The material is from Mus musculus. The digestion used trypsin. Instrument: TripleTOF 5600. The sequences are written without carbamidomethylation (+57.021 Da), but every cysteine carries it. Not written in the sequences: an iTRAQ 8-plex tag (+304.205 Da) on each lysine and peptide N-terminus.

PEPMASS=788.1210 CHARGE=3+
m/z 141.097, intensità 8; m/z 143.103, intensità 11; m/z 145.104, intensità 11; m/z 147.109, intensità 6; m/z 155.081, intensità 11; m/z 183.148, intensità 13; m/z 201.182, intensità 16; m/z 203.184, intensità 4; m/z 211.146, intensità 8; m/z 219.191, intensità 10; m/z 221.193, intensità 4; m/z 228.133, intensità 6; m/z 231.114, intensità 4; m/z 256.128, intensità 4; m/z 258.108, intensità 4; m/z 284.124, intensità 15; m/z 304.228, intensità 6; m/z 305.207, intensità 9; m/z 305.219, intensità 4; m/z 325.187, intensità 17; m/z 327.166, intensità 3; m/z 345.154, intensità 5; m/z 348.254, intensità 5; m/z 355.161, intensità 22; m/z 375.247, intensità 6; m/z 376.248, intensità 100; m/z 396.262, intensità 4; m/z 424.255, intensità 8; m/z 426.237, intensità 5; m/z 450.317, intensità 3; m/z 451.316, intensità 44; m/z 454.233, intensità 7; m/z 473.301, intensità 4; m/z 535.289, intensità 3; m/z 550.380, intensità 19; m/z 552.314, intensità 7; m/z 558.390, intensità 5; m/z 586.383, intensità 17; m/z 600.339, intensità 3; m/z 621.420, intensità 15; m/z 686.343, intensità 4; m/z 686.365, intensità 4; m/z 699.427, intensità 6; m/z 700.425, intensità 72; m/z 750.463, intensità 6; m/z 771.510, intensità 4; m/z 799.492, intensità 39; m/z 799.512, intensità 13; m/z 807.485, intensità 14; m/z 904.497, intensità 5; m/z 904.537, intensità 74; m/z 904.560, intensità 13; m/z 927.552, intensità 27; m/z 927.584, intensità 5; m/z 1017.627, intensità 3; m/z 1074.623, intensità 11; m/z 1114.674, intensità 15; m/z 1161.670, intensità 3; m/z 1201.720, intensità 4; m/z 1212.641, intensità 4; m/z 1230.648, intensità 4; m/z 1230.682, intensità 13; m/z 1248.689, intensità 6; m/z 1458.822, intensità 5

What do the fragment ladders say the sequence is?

With a charge of 3+, the precursor at m/z 788.1210 amounts to 2361.341 Da as a neutral molecule.

y ladder, starting at 19.018 for water plus a proton, read from the C-terminus:
y1 451.316: +432.298 = K(+304.21)
y2 550.380: +99.064 = V
y3 621.420: +71.040 = A
y4 750.463: +129.043 = E
y5 807.485: +57.022 = G
y6 904.537: +97.052 = P
y7 1017.627: +113.090 = L/I
y8 1114.674: +97.047 = P
Last y ion to whole peptide (MH+): 1247.67 = an unread stretch

b ions, from the N-terminus, starting at a proton (1.007):
b1 376.248: +375.241 = A with the terminal +304.21
b2 473.301: +97.053 = P
b3 586.383: +113.082 = L/I
b4 700.425: +114.042 = N
b5 799.492: +99.067 = V
b6 927.552: +128.060 = Q
b7 1074.623: +147.071 = F
b9 1248.689: +174.066 = a gap consistent with S + S
b11 1458.822: +210.133 = a gap that may be L/I + P (this step gives no order)

These steps get as far as APLNVQF(174.066 Da)PLPGEAVK, leaving the gaps open. Each L may be isoleucine.

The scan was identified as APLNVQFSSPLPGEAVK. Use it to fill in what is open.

The gap of 174.066 is SS, calculated 174.064.
Its calculated mass is 2361.352 Da, and the precursor gives 2361.341.

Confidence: very high, 99%
Assigned peaks:
| m/z | ion |
|---|---|
| 155.081 | int(PG) |
| 228.133 | int(LN) |
| 258.108 | int(GEA) |
| 284.124 | int(PGE) |
| 325.187 | int(PLN) |
| 348.254 | a(1) |
| 355.161 | int(PGEA) |
| 376.248 | b(1) |
| 424.255 | int(PLNV) |
| 451.316 | y(1) |
| 473.301 | b(2) |
| 550.380 | y(2) |
| 552.314 | int(PLNVQ) |
| 558.390 | a(3) |
| 586.383 | b(3) |
| 621.420 | y(3) |
| 700.425 | b(4) |
| 750.463 | y(4) |
| 799.492 | b(5) |
| 807.485 | y(5) |
| 904.537 | y(6) |
| 927.552 | b(6) |
| 1017.627 | y(7) |
| 1074.623 | b(7) |
| 1114.674 | y(8) |
| 1230.682 | b(9)-18 |
| 1248.689 | b(9) |
| 1458.822 | b(11) |